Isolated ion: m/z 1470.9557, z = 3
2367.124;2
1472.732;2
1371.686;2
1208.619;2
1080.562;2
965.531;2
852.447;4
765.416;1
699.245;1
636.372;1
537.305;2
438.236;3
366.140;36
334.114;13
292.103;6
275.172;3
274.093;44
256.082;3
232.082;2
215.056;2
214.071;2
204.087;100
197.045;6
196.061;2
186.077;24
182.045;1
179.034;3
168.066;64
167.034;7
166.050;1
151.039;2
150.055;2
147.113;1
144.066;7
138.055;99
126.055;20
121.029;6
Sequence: unidentified

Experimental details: Organism: Equus caballus. The sample: material: synovial fluid; extract: native (no depletion). The peptides result from digestion with trypsin. The instrument was Q Exactive.